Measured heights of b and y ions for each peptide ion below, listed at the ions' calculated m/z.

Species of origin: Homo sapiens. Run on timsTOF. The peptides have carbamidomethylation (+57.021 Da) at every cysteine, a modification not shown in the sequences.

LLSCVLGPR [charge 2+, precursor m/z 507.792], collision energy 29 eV
- Mz 227.18; y 24.6; id b2
- Mz 272.17; y 36.0; id y2
- Mz 329.19; y 37.0; id y3
- Mz 442.28; y 17.2; id y4
- Mz 474.24; y 13.8; id b4
- Mz 541.35; y 14.8; id y5
- Mz 573.31; y 13.0; id b5
- Mz 686.39; y 32.5; id b6
- Mz 701.38; y 63.8; id y6
- Mz 743.41; y 32.3; id b7
- Mz 788.41; y 100.0; id y7
- Mz 840.46; y 44.7; id b8
- Mz 901.49; y 35.4; id y8

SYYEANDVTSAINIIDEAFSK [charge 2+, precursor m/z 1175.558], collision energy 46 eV
- Mz 234.14; y 63.3; id y2
- Mz 381.21; y 36.7; id y3
- Mz 414.17; y 42.2; id b3
- Mz 452.25; y 94.5; id y4
- Mz 543.21; y 55.0; id b4
- Mz 581.29; y 84.4; id y5
- Mz 614.25; y 74.3; id b5
- Mz 696.32; y 32.1; id y6
- Mz 728.29; y 43.1; id b6
- Mz 809.40; y 56.0; id y7
- Mz 843.32; y 70.7; id b7
- Mz 922.49; y 52.3; id y8
- Mz 942.38; y 25.7; id b8
- Mz 1036.53; y 33.0; id y9
- Mz 1043.43; y 24.8; id b9
- Mz 1149.61; y 33.9; id y10
- Mz 1201.50; y 31.2; id b11
- Mz 1220.65; y 29.3; id y11
- Mz 1307.68; y 63.3; id y12
- Mz 1314.58; y 100.0; id b12
- Mz 1408.73; y 31.2; id y13
- Mz 1622.83; y 49.5; id y15
- Mz 1654.80; y 35.8; id b15

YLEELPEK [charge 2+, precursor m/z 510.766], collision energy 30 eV
- Mz 276.16; y 8.3; id y2
- Mz 277.15; y 18.6; id b2
- Mz 373.21; y 78.5; id y3
- Mz 406.20; y 21.7; id b3
- Mz 486.29; y 30.1; id y4
- Mz 535.24; y 8.5; id b4
- Mz 615.33; y 23.4; id y5
- Mz 648.32; y 13.6; id b5
- Mz 744.38; y 100.0; id y6
- Mz 745.38; y 22.5; id b6
- Mz 857.46; y 27.3; id y7

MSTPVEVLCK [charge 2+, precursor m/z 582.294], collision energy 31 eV
- Mz 307.14; y 14.4; id y2
- Mz 320.13; y 12.5; id b3
- Mz 420.23; y 41.2; id y3
- Mz 516.25; y 31.5; id b5
- Mz 519.30; y 19.1; id y4
- Mz 648.34; y 100.0; id y5
- Mz 744.36; y 24.5; id b7
- Mz 747.41; y 22.6; id y6
- Mz 844.46; y 86.0; id y7
- Mz 945.51; y 47.1; id y8
- Mz 1032.54; y 21.4; id y9

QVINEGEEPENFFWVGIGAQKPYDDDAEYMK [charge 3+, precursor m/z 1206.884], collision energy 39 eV
- Mz 341.22; y 70.8; id b3
- Mz 584.30; y 58.4; id b5
- Mz 756.32; y 67.2; id y6
- Mz 770.37; y 54.9; id b7
- Mz 815.86; y 58.4; id y14^2+
- Mz 899.41; y 50.4; id b8
- Mz 996.46; y 85.0; id b9
- Mz 1043.48; y 45.1; id y18^2+
- Mz 1117.02; y 91.2; id y19^2+
- Mz 1125.51; y 86.7; id b10
- Mz 1246.49; y 23.0; id y10
- Mz 1360.62; y 46.0; id y23^2+
- Mz 1425.14; y 100.0; id y24^2+
- Mz 1518.17; y 76.1; id y26^2+

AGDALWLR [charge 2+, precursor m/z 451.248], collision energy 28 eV
- Mz 244.09; y 22.1; id b3
- Mz 288.20; y 15.6; id y2
- Mz 315.13; y 26.4; id b4
- Mz 428.21; y 3.4; id b5
- Mz 474.28; y 100.0; id y3
- Mz 587.37; y 92.1; id y4
- Mz 614.29; y 5.5; id b6
- Mz 658.40; y 60.6; id y5
- Mz 727.38; y 2.6; id b7
- Mz 773.43; y 50.0; id y6
- Mz 830.45; y 61.5; id y7

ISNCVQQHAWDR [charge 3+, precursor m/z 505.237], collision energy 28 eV
- Mz 315.17; y 100.0; id b3
- Mz 342.66; y 84.5; id y5^2+
- Mz 406.69; y 37.2; id y6^2+
- Mz 476.23; y 39.5; id y3
- Mz 520.26; y 30.2; id y8^2+
- Mz 547.26; y 63.6; id y4
- Mz 600.27; y 70.6; id y9^2+
- Mz 657.29; y 92.2; id y10^2+
- Mz 684.32; y 72.9; id y5
- Mz 700.81; y 68.2; id y11^2+
- Mz 812.38; y 76.0; id y6
- Mz 940.44; y 24.8; id y7
- Mz 967.44; y 71.3; id b8
- Mz 1039.51; y 50.4; id y8
- Mz 1199.54; y 27.9; id y9

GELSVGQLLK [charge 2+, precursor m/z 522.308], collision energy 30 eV
- Mz 260.20; y 79.1; id y2
- Mz 300.16; y 38.2; id b3
- Mz 373.28; y 69.3; id y3
- Mz 387.19; y 58.6; id b4
- Mz 501.34; y 23.1; id y4
- Mz 543.28; y 21.3; id b6
- Mz 558.36; y 94.2; id y5
- Mz 657.43; y 30.7; id y6
- Mz 744.46; y 74.2; id y7
- Mz 784.42; y 58.6; id b8
- Mz 857.55; y 100.0; id y8

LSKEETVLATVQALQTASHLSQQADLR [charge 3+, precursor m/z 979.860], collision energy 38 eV
- Mz 288.20; y 43.1; id y2
- Mz 329.22; y 31.7; id b3
- Mz 409.21; y 30.7; id y7^2+
- Mz 458.26; y 30.7; id b4
- Mz 577.80; y 34.2; id y10^2+
- Mz 587.30; y 26.7; id b5
- Mz 602.33; y 55.5; id y5
- Mz 613.32; y 100.0; id y11^2+
- Mz 685.88; y 60.9; id b13^2+
- Mz 688.35; y 53.0; id b6
- Mz 727.87; y 24.8; id y13^2+
- Mz 730.38; y 66.4; id y6
- Mz 787.42; y 43.6; id b7
- Mz 817.42; y 13.9; id y7
- Mz 819.93; y 65.8; id y15^2+
- Mz 856.98; y 57.9; id b16^2+
- Mz 883.96; y 24.8; id y16^2+
- Mz 900.50; y 45.6; id b8
- Mz 930.50; y 21.8; id y8
- Mz 933.50; y 73.3; id y17^2+
- Mz 971.54; y 43.1; id b9
- Mz 984.02; y 38.6; id y18^2+
- Mz 1004.54; y 22.8; id b19^2+
- Mz 1019.54; y 53.0; id y19^2+
- Mz 1061.08; y 79.7; id b20^2+
- Mz 1067.56; y 24.8; id y9
- Mz 1072.59; y 27.7; id b10
- Mz 1076.08; y 48.5; id y20^2+
- Mz 1104.60; y 43.6; id b21^2+
- Mz 1125.61; y 20.8; id y21^2+
- Mz 1154.59; y 37.6; id y10
- Mz 1168.63; y 43.6; id b22^2+
- Mz 1171.66; y 37.1; id b11
- Mz 1176.14; y 33.2; id y22^2+
- Mz 1240.66; y 54.0; id y23^2+
- Mz 1305.18; y 72.3; id y24^2+
- Mz 1325.69; y 39.1; id b25^2+
- Mz 1326.68; y 15.8; id y12
- Mz 1382.23; y 27.2; id b26^2+

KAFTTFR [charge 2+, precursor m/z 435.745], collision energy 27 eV
- Mz 322.19; y 29.4; id y2
- Mz 347.21; y 22.4; id b3
- Mz 423.24; y 27.1; id y3
- Mz 448.26; y 19.1; id b4
- Mz 524.28; y 85.3; id y4
- Mz 549.30; y 25.1; id b5
- Mz 671.35; y 98.3; id y5
- Mz 742.39; y 100.0; id y6

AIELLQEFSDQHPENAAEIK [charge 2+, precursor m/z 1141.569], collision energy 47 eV
- Mz 531.31; y 100.0; id y5
- Mz 645.36; y 67.0; id y6
- Mz 797.44; y 35.2; id b7
- Mz 1008.51; y 37.5; id y9
- Mz 1031.54; y 56.8; id b9
- Mz 1146.57; y 78.4; id b10
- Mz 1411.69; y 50.0; id b12

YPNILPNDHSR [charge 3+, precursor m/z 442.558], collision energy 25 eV
- Mz 363.17; y 54.0; id y6^2+
- Mz 399.21; y 37.0; id y3
- Mz 488.25; y 28.6; id b4
- Mz 514.24; y 56.1; id y4
- Mz 533.28; y 50.8; id y9^2+
- Mz 581.80; y 39.2; id y10^2+
- Mz 628.28; y 58.7; id y5
- Mz 725.33; y 100.0; id y6
- Mz 838.42; y 33.3; id y7
- Mz 951.50; y 18.5; id y8

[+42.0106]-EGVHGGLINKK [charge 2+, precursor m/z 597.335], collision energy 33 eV
- Mz 275.21; y 30.8; id y2
- Mz 389.25; y 41.2; id y3
- Mz 465.21; y 22.0; id b4
- Mz 522.23; y 68.7; id b5
- Mz 579.25; y 35.2; id b6
- Mz 615.42; y 98.3; id y5
- Mz 672.44; y 31.9; id y6
- Mz 692.34; y 35.2; id b7
- Mz 729.46; y 100.0; id y7
- Mz 805.42; y 37.9; id b8
- Mz 866.52; y 39.0; id y8
- Mz 919.46; y 42.3; id b9
- Mz 965.59; y 26.4; id y9
- Mz 1047.56; y 21.4; id b10